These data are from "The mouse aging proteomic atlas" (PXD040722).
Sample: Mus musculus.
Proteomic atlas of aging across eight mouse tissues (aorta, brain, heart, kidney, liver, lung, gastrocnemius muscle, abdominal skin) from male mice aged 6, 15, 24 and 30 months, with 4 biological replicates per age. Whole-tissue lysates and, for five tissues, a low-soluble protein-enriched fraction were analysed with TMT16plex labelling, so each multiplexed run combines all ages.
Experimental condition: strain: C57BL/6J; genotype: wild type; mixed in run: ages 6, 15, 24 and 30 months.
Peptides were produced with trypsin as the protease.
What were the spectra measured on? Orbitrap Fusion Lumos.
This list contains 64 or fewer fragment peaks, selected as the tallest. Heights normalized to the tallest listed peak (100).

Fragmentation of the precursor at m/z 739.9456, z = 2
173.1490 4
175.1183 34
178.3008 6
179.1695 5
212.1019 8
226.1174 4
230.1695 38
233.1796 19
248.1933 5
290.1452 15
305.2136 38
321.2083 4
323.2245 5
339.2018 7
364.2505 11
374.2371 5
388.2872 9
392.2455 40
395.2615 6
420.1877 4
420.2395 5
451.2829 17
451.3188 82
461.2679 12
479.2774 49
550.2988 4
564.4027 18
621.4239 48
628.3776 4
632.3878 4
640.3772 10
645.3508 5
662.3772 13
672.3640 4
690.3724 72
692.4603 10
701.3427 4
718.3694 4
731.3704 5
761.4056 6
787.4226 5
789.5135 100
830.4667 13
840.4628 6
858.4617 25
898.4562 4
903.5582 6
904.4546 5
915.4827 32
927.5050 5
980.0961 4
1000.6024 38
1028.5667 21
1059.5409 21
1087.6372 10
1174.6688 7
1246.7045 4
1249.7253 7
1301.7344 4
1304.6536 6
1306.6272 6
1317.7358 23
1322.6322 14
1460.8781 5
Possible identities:
1. (tmtpro)-SSPNPAGIK(tmtpro)	secure
Modifications: a TMTpro tag on the N-terminus and a TMTpro tag on K9
Chemical formula: C53[13C]14H113N13[15N]4O19
Monoisotopic mass: 1477.8750 Da
Precursor error: +1.1 ppm
Share of listed intensity explained: 69%
Backbone bonds with an ion: 8 of 8
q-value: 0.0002
Measured neutral mass: 1477.877 Da
Order taken from the database: none
Fragment assignments: internal PN = 212.1019 | internal PAG = 226.1174 | whole tag = 305.2136 | internal PAGI = 339.2018 | a1 = 364.2505 | b1 = 392.2455 | y5 2+ = 395.2615 | a2 = 451.2829 | y1 = 451.3188 | b2-H2O = 461.2679 | b2 = 479.2774 | internal PNPAGI = 550.2988 | y2 = 564.4027 | y3 = 621.4239 | a4 = 662.3772 | b4-H2O = 672.3640 | b4 = 690.3724 | y4 = 692.4603 | b5 = 787.4226 | y5 = 789.5135 | a6 = 830.4667 | b6 = 858.4617 | b7-NH3 = 898.4562 | y6 = 903.5582 | b7 = 915.4827 | y7 = 1000.6024 | b8 = 1028.5667 | y8 = 1087.6372